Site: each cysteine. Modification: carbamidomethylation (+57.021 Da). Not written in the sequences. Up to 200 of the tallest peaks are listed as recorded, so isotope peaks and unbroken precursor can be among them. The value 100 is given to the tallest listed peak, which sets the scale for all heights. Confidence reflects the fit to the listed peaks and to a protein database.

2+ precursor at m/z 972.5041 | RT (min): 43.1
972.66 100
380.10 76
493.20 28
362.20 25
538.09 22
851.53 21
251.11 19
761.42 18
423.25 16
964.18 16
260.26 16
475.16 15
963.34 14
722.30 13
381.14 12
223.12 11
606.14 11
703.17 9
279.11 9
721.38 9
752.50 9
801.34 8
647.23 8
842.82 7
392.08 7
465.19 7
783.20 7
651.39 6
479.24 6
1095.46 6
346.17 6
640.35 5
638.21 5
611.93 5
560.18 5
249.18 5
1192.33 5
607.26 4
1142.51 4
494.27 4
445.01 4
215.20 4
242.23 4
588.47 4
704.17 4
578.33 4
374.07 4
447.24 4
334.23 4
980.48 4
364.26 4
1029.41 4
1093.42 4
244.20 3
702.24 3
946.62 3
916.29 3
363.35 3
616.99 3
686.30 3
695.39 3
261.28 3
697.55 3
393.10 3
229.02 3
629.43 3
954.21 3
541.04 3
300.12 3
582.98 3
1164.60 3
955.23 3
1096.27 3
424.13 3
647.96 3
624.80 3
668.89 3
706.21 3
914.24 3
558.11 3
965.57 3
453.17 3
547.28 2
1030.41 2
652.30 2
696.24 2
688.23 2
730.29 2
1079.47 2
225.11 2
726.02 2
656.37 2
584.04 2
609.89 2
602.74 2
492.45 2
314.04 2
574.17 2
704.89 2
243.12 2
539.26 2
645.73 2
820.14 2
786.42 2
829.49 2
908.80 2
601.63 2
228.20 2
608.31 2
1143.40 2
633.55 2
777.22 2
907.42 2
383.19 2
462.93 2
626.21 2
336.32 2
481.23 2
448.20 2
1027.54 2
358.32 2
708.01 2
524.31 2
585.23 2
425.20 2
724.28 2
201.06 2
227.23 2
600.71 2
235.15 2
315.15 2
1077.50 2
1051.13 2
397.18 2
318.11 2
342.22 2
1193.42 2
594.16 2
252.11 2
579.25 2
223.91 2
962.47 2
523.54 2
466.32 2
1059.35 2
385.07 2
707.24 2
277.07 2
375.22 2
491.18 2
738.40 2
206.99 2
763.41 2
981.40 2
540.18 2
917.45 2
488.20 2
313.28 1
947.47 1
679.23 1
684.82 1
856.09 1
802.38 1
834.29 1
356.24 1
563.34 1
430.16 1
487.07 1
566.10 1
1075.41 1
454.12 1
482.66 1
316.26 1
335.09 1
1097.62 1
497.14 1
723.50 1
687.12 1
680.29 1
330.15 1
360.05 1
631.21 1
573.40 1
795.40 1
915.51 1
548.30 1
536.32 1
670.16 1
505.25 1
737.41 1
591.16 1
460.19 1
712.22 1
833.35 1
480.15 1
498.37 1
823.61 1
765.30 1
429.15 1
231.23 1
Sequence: ELHLLDKDEEAIDYLK (very high)
Molecular formula: C87H138N20O30 | Calculated monoisotopic mass: 1942.9888 Da | Precursor error: +2.5 ppm | Explained intensity: 40% | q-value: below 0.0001 | From protein: SPbeta prophage-derived glycosyltransferase SunS (sunS, O31986) | Location: 260-275 | Species: Bacillus subtilis | Precursor neutral mass: 1942.994 Da
Annotation:
ion	m/z
y(2)	260.26
y(3)	423.25
y(4)	538.09
y(5)	651.39
y(6)	722.30
y(8)	980.48
y(9)	1095.46
y(13)^2	783.20
b(3)	380.10
b(4)	493.20
b(5)	606.14
b(6)	721.38
b(9)	1093.42
b(11)^2	647.23
b(13)^2	761.42
b(2)-18	225.11
b(3)-18	362.20
b(4)-18	475.16
b(6)-18	703.17
a(4)	465.19
a(5)	578.33
y(7) or y(14)^2	851.53
b(3)-18+i	363.35
b(3)+i	381.14
y(3)+i	424.13
b(4)+i	494.27
y(4)+i	539.26
b(5)+i	607.26
y(5)+i	652.30
b(6)-18+i	704.17
y(8)+i	981.40
y(9)+i	1096.27

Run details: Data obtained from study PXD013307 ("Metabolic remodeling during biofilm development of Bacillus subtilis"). Species of origin: Bacillus subtilis subsp. subtilis NCIB 3610 = ATCC 6051 = DSM 10. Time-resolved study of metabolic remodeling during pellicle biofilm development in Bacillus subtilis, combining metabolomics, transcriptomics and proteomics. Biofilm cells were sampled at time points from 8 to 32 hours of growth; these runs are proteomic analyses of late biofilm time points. The enzyme used for digestion was trypsin. The spectra were recorded with HCD fragmentation. Fragment m/z values are accurate only to about 0.5.